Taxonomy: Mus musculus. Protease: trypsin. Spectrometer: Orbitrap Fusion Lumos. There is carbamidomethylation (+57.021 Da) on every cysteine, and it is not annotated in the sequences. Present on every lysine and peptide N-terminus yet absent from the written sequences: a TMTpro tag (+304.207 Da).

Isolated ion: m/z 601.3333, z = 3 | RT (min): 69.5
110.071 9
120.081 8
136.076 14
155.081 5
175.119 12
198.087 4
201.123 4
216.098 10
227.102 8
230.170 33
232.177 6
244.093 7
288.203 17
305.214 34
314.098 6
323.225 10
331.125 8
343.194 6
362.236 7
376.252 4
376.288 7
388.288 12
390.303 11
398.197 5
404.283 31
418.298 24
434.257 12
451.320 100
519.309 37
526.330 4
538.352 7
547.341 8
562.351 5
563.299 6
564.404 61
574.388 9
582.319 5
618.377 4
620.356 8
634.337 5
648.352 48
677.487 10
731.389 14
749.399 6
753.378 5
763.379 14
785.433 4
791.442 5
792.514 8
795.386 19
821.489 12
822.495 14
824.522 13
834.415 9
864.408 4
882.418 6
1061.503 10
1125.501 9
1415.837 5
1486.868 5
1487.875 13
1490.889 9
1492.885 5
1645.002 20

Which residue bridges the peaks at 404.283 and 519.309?
Gap 115.026: aspartate (D), residue mass 115.027.

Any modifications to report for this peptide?
Yes, list oxidation on M4.

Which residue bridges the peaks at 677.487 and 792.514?
Difference 115.027, in line with aspartate (D) (residue mass 115.027).

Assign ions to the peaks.
451.320 is y1, 564.404 is y2, 648.352 is b3, 519.309 is b2, 305.214 is whole tag, 404.283 is b1, 795.386 is b4, 731.389 is b4-CH4SO, 1061.503 is b7-CH4SO, 677.487 is y3, 216.098 is internal-SQ, 1125.501 is b7, 792.514 is y4, 331.125 is internal-SQD, 620.356 is a3, 376.288 is a1, 244.093 is internal-QD, 882.418 is b5, 864.408 is b5-H2O, 198.087 is internal-SQ-H2O

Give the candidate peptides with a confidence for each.
1. VDEM(+15.99)SQDIIK, very high

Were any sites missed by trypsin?
Zero missed sites.

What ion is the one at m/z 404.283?
At m/z 404.283: b1, corresponding to the first residue (V), charge 1+.

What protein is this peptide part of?
Eukaryotic translation initiation factor 3 subunit H (Eif3h, Q91WK2), residues 250 to 259.

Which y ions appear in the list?
y1, y2, y3 and y4.